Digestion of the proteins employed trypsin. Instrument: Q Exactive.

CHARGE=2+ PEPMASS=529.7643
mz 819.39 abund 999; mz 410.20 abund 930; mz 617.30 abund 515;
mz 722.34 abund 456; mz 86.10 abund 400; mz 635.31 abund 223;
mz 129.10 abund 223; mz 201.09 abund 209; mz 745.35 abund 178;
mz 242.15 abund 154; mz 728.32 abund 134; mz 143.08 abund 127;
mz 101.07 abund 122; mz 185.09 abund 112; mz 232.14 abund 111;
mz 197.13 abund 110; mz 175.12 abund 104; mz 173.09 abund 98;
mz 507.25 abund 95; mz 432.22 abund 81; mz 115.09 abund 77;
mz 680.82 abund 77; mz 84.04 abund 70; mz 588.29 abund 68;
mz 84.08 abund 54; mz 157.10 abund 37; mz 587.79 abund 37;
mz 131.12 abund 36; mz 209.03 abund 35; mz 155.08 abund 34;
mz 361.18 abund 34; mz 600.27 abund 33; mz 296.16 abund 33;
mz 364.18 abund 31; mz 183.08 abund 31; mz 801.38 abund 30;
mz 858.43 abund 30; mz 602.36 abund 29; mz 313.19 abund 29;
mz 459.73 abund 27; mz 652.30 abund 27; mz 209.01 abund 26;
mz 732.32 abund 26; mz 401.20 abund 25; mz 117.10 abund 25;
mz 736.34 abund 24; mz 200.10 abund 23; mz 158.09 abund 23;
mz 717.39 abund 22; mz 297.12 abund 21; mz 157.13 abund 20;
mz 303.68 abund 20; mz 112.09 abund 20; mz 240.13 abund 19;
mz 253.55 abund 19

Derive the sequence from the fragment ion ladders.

A neutral mass of 1057.514 Da follows from the precursor at m/z 529.7643 with charge 2+.

y series, reading in from the C-terminus, initial value water plus a proton (19.018):
y1 175.12: +156.10 = R
y2 232.14: +57.02 = G
y3 361.18: +129.04 = E
y4 432.22: +71.04 = A
y6 617.30: +185.08 = a gap consistent with A + N, or G + Q
y7 745.35: +128.05 = Q
y8 858.43: +113.08 = L/I
Remaining mass between the last y ion and MH+: 200.09 = a gap consistent with A + E

What the steps support is {200.09}LQ{185.08}AEGR; they leave the rest open. Read L as L or I.

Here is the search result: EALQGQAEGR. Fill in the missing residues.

200.09 Da is EA, whose residues add up to 200.080.
185.08 Da is GQ, whose residues add up to 185.080.
Calculated mass 1057.515 Da; observed 1057.514 Da.

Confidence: 99%
Fragment ions: y1 175.12, y2 232.14, y3 361.18, y4 432.22, y6 617.30, y7 745.35, y8 858.43, b2 201.09, y1-NH3 158.09, y6-NH3 600.27, y7-NH3 728.32, y7-H2O++ 364.18, b2-H2O 183.08, b3-H2O 296.16, a2 173.09, internal ALQ 313.19, immonium E-H2O 84.04, immonium L/I 86.10, immonium Q 101.07, immonium R-NH3 112.09